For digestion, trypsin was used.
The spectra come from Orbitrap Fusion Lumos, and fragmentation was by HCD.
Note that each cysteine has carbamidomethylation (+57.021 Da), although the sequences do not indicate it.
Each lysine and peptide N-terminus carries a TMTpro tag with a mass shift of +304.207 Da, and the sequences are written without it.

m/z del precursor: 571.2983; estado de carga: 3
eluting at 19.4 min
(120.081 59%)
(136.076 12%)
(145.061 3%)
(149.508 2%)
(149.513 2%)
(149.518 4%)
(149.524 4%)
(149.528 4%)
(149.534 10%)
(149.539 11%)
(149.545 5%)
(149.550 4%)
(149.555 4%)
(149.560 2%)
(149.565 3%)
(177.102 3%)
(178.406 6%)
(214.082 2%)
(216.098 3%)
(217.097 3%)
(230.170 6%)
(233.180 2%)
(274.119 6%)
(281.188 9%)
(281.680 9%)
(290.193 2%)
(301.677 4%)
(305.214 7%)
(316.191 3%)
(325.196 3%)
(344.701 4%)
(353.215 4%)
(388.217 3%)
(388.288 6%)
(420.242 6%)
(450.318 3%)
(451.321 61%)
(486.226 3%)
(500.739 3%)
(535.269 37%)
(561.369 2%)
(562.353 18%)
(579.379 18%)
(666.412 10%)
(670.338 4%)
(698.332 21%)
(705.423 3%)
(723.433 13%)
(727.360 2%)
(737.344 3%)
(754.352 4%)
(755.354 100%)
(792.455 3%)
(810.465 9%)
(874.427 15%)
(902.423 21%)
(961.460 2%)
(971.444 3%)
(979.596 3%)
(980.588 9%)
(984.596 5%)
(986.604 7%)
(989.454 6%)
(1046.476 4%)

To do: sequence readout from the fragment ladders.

The neutral mass calculated from the precursor m/z 571.2983 and charge 3+ is 1710.873 Da.

y series (read from the C-terminus; start 19.018, water plus a proton):
y1 451.321: +432.303 = K(+304.21)
y2 579.379: +128.058 = Q
y3 666.412: +87.033 = S
y4 723.433: +57.021 = G
y5 810.465: +87.032 = S
What remains between the final y ion and the whole peptide (MH+)? 901.42 = residues not identified by this step

b ladder as read from the N-terminus, with a proton (1.007) as the base:
b1 420.242: +419.235 = D with the terminal +304.21
b2 535.269: +115.027 = D
b3 698.332: +163.063 = Y
b4 755.354: +57.022 = G
b5 902.423: +147.069 = F
b6 989.454: +87.031 = S
b7 1046.476: +57.022 = G
Remainder from the last b ion to MH+ minus water: 647.39 = residues not identified by this step

The sequence assigned to this spectrum is DDYGFSGSQK, and its computed mass is 1710.871 Da.

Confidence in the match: very strong
Assignments: b4 (755.354), y1 (451.321), imm F (120.081), b2 (535.269), b3 (698.332), b5 (902.423), y2 (579.379), y2-NH3 (562.353), a5 (874.427), y4 (723.433), imm Y (136.076), y3 (666.412), y5 (810.465), y2-NH3²⁺ (281.680), tag ion (305.214), b6 (989.454), b1 (420.242), y4-H2O²⁺ (353.215), a3 (670.338), b7 (1046.476), int. SG (145.061), y4-H2O (705.423), int. SQ (216.098), y5-H2O (792.455), b4-H2O (737.344), y3-NH3²⁺ (325.196), b6-H2O (971.444), a4 (727.360), a6 (961.460), y2-H2O (561.369), y2²⁺ (290.193)